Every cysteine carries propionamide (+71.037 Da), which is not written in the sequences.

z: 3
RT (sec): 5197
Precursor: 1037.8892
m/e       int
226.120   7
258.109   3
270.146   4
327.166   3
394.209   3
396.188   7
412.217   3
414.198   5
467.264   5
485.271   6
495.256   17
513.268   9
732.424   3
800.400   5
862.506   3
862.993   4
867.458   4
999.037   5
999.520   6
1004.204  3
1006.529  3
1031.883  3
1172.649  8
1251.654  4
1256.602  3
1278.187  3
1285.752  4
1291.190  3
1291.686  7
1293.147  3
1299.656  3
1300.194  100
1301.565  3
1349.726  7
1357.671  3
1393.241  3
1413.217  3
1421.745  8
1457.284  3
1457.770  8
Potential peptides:
1) TPAGSVPGTSFLGSEPIRDNSLFVPTPVLR, 90%
Mods: none; Chemical formula: C140H223N37O43; Calculated monoisotopic mass: 3110.6400 Da; Explained intensity: 77%; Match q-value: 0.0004; Protein: Phytanoyl-CoA dioxygenase domain-containing protein 1 (PHYHD1, Q0IIB1); Protein's organism: Bos taurus; Precursor neutral mass: 3110.646 Da
Marked peaks: internal PAG (226.120); b(3) (270.146); b(4) (327.166); b(5)-H2O (396.188); internal PAGSV (412.217); b(5) (414.198); a(6) (485.271); b(6)-H2O (495.256); b(6) (513.268); y(15)^2+ (862.506); y(18)^2+ (999.037); y(29)^3+ (1004.204); p-H2O^3+ (1031.883); y(21)^2+ (1172.649); y(23)^2+ (1251.654); y(24)-H2O^2+ (1291.190); y(24)-NH3^2+ (1291.686); y(24)^2+ (1300.194); y(25)^2+ (1349.726); y(26)^2+ (1393.241); y(27)-NH3^2+ (1413.217); y(27)^2+ (1421.745); y(28)^2+ (1457.284)

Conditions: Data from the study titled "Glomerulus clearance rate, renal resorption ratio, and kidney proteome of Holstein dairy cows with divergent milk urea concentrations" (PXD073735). In terms of species, the sample is from Bos taurus. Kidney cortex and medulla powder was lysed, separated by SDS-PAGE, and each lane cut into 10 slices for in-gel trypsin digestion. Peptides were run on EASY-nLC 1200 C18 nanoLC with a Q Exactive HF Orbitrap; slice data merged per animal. Sample details: strain: German Holstein; material: kidney cortex and medulla; medium: total mixed ration, 15% crude protein. Proteolytic enzyme: trypsin. Mass spectrometer: Q Exactive HF.